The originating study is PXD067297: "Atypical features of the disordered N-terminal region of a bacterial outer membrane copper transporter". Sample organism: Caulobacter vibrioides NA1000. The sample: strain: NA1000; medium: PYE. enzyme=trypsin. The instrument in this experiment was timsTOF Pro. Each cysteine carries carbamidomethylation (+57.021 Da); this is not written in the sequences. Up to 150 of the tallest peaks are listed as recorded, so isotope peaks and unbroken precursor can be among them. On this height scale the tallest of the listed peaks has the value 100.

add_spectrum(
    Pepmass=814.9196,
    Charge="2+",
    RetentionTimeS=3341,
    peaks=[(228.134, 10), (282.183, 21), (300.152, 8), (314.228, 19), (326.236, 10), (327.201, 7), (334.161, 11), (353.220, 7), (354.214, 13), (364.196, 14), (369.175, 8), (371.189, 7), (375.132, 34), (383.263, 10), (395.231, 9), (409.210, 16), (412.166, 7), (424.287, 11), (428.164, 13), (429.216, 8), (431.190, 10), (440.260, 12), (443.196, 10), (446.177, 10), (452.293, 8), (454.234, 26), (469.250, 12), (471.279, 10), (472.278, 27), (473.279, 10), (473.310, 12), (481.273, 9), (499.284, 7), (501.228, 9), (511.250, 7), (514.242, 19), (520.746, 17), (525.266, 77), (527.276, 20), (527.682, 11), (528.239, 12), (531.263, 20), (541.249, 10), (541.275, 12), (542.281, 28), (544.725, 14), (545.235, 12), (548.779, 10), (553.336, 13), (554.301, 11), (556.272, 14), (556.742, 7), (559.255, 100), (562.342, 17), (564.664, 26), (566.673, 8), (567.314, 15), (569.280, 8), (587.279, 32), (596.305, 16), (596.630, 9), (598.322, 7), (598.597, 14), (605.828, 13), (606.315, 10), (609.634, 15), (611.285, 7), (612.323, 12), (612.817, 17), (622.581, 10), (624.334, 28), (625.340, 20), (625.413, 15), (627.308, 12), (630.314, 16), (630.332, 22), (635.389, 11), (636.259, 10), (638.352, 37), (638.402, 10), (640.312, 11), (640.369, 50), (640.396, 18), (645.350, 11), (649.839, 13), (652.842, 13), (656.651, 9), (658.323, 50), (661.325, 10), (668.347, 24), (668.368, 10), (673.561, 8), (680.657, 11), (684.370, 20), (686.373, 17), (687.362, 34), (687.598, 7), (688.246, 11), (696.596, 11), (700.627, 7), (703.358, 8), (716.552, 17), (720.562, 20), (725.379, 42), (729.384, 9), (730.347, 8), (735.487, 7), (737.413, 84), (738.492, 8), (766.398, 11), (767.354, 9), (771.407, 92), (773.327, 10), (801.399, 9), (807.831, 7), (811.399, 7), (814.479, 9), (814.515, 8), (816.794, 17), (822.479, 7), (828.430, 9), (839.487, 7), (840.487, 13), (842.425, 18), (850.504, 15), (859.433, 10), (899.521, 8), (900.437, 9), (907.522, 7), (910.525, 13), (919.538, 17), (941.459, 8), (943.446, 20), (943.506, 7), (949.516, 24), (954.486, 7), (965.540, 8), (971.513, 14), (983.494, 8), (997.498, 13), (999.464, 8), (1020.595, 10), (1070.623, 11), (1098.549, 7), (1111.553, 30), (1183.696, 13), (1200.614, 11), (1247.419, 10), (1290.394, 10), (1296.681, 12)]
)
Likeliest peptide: GAMDALVLGDPALAVTD (high, 90%)
Mods: none | Calculated mass: 1627.8127 Da | Precursor error: +7.3 ppm | Intensity explained: 23% | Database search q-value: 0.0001 | Species: Caulobacter vibrioides | Specificity: one end was not made by the enzyme
Peak labels:
282.183	PAL internal
334.161	y3+
353.220	PALA internal
375.132	b4+
383.263	LVLG internal
428.164	b5-H2O+
446.177	b5+
531.263	a6+
541.249	b6-H2O+
553.336	PALAVT internal
559.255	b6+
630.332	a7+
640.312	b7-H2O+
658.323	b7+
668.368	y7-H2O+
686.373	y7+
771.407	b8+
801.399	y8+
828.430	b9+
943.446	b10+
971.513	y10+
1111.553	b12+